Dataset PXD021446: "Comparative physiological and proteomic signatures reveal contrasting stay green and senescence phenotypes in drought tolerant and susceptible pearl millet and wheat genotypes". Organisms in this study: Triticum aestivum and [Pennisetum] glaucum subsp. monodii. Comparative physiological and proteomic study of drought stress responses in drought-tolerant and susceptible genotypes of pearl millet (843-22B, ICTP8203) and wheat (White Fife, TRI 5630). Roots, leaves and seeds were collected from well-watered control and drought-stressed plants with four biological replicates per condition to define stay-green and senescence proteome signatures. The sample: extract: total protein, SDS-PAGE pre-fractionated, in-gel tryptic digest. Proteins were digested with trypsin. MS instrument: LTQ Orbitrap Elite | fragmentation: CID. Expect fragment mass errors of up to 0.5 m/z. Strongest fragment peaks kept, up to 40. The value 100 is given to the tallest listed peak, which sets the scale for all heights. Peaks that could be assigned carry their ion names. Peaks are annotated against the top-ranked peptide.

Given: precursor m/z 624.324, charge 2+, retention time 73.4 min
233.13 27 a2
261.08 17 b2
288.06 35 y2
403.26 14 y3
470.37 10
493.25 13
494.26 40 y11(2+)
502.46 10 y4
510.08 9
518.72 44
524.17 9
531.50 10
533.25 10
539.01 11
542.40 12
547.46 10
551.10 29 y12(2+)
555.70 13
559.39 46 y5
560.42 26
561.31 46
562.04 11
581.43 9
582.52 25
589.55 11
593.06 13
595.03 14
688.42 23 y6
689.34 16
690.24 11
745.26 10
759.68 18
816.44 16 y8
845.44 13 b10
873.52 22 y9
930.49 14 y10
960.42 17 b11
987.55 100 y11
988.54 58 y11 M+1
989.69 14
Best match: FLGGGGAEGVDLR
Confidence in the match: high
Molecular formula: C54H86N16O18; Theoretical neutral mass: 1246.6306 Da; Share of listed intensity explained: 56%; Cleavages seen: 10 of 12; Measured neutral mass: 1246.633 Da